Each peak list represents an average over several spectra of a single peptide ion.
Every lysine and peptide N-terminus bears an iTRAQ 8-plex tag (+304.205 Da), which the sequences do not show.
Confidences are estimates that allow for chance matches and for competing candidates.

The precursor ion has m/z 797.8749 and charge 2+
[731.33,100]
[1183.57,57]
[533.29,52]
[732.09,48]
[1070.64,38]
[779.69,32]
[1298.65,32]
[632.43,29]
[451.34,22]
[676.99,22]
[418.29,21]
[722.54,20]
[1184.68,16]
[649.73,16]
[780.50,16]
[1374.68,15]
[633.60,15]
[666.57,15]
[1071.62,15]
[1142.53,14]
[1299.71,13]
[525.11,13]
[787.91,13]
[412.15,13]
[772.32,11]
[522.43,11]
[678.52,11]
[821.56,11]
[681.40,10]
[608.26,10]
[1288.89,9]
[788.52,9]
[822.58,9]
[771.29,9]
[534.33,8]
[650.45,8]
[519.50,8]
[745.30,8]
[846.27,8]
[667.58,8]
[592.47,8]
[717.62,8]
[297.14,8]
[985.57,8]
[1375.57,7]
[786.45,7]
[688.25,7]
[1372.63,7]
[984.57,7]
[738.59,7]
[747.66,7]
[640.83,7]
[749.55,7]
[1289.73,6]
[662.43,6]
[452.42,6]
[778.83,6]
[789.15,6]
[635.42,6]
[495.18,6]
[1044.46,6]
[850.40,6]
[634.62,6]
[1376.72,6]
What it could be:
1. LDESTGYIDYD | 0.99
PTMs: only the fixed ones
Elemental formula: C63[13C]7H103N14[15N]O27
Calculated monoisotopic mass: 1593.7353 Da
Explained intensity: 45%
From protein: Serine hydroxymethyltransferase 1, mitochondrial (SHM1, Q9SZJ5)
Residues whose order the peaks leave open: Y10-D11
Fragment matches:
[731.33,100] b4-H2O
[1183.57,57] b8
[533.29,52] b2
[732.09,48] ?
[1070.64,38] b7
[779.69,32] ?
[1298.65,32] b9
[632.43,29] ?
[451.34,22] ?
[676.99,22] ?
[418.29,21] b1
[722.54,20] ?
[1184.68,16] b8 M+1
[649.73,16] ?
[780.50,16] ?
[1374.68,15] ?
[633.60,15] ?
[666.57,15] ?
[1071.62,15] b7 M+1
[1142.53,14] ?
[1299.71,13] b9 M+1
[525.11,13] y4
[787.91,13] ?
[412.15,13] y3
[772.32,11] ?
[522.43,11] ?
[678.52,11] ?
[821.56,11] ?
[681.40,10] ?
[608.26,10] ?
[1288.89,9] ?
[788.52,9] ?
[822.58,9] ?
[771.29,9] ?
[534.33,8] b2 M+1
[650.45,8] ?
[519.50,8] ?
[745.30,8] y6
[846.27,8] y7
[667.58,8] ?
[592.47,8] ?
[717.62,8] ?
[297.14,8] y2
[985.57,8] ?
[1375.57,7] ?
[786.45,7] ?
[688.25,7] y5
[1372.63,7] ?
[984.57,7] ?
[738.59,7] ?
[747.66,7] ?
[640.83,7] ?
[749.55,7] b4
[1289.73,6] ?
[662.43,6] b3
[452.42,6] ?
[778.83,6] ?
[789.15,6] ?
[635.42,6] ?
[495.18,6] ?
[1044.46,6] y9-H2O
[850.40,6] b5
[634.62,6] ?
[1376.72,6] ?

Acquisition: Organism of origin: Arabidopsis thaliana. Ions fragmented via CID. MS2 resolution: low (0.5 m/z tolerance).